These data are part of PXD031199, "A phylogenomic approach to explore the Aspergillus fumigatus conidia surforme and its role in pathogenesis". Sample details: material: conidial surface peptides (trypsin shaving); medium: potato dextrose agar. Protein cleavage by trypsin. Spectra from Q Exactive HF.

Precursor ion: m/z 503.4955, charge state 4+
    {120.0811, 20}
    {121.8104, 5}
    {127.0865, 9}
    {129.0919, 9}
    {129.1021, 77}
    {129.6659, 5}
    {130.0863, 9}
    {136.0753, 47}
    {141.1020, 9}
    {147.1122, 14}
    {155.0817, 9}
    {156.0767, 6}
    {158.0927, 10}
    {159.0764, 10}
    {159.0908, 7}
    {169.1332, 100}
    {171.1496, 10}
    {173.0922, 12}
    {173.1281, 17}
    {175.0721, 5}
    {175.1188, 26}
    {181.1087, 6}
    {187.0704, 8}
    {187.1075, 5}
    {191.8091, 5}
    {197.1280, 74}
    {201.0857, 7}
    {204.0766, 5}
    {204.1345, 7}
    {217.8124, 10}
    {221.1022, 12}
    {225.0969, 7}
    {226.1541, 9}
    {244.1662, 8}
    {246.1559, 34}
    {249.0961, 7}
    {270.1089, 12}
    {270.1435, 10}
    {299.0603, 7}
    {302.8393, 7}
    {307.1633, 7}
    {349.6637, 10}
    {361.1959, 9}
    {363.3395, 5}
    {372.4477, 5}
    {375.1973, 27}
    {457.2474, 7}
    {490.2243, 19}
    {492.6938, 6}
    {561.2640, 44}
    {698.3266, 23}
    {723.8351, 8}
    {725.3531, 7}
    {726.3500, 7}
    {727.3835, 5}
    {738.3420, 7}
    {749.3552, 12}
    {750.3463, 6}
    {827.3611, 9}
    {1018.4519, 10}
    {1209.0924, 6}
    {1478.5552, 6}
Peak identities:
ion	m/z
PG-CO internal	127.0865
Imm-Y	136.0753
PG internal	155.0817
y1-NH3	158.0927
AD-CO internal	159.0764
a2	169.1332
EA-CO internal	173.0922
y1	175.1188
AD internal	187.0704
b2	197.1280
EA internal	201.0857
y2	246.1559
PGD internal	270.1089
y6²⁺	349.6637
y3	375.1973
TRQA internal	457.2474
y4	490.2243
y5	561.2640
y6	698.3266
y12²⁺	723.8351
y7	827.3611
Suggested sequence: PVVPGDTRQAYEHADEAR 0.99
Formula: C85H131N27O30
Precursor error: -1.3 ppm
Matched intensity: 56%
Bonds covered: 9 of 17
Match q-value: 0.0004
Measured neutral mass: 2009.953 Da
Cleavage: one end was not made by the enzyme